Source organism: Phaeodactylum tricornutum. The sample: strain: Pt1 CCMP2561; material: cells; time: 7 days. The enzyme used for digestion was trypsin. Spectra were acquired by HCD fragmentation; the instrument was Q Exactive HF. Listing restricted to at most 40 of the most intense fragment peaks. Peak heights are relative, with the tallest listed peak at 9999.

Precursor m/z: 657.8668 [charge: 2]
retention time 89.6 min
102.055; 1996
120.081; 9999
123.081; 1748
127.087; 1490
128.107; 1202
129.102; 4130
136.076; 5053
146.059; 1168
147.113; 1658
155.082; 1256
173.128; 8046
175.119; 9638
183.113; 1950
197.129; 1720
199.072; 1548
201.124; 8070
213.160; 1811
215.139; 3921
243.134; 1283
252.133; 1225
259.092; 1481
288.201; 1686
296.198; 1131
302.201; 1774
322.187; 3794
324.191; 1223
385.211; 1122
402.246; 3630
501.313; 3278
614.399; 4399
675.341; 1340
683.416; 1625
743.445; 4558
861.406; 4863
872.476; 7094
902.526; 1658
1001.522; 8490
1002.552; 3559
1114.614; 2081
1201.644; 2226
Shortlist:
  ISLEEELVNLR [0.99]
Mods: none
Calculated mass: 1313.7191 Da
Precursor mass error: -0.0 ppm
Share of listed intensity explained: 59%
Protein match: Uncharacterized protein (PTTT1_LOCUS29479, A0A8J9X3N3)
Organism: Phaeodactylum tricornutum
Order not fixed by the main ion series: none
Fragment assignments: imm(E) at 102.055, a(2) at 173.128, y(1) at 175.119, b(2)-H2O at 183.113, b(2) at 201.124, LV internal at 213.160, LE-CO internal at 215.139, LE internal at 243.134, EE internal at 259.092, y(2) at 288.201, b(3)-H2O at 296.198, y(3) at 402.246, y(4) at 501.313, y(5) at 614.399, y(6) at 743.445, y(7) at 872.476, y(8) at 1001.522, y(9) at 1114.614, y(10) at 1201.644